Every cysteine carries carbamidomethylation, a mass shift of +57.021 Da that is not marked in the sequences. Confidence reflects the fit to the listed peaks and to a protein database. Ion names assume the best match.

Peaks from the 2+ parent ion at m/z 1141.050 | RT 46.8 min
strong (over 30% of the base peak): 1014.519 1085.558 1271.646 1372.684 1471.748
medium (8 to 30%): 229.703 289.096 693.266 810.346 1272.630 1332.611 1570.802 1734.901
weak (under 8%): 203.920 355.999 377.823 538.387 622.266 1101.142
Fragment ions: internal CQ at 289.096 | b(6)-H2O at 693.266 | b(7) at 810.346 | y(9) at 1014.519 | y(10) at 1085.558 | y(11) at 1271.646 | y(12) at 1372.684 | y(13) at 1471.748 | y(14) at 1570.802
ID: TGTCQYVVTWAPEVTAENVR
Estimated confidence: 0.90
Mods: only the fixed ones; Molecular formula: C99H153N27O33S; Calculated mass: 2280.0845 Da; Backbone bonds with an ion: 6 of 19; Source protein: Dense granule protein GRA9 (TGGT1_251540, A0A125YWK4); Taxon: Toxoplasma gondii; Neutral mass: 2280.085 Da

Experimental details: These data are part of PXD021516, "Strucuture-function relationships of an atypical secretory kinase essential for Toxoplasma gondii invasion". Sample: Toxoplasma gondii GT1. Enzyme used for proteolysis: trypsin. Analysis was carried out on Q Exactive Plus.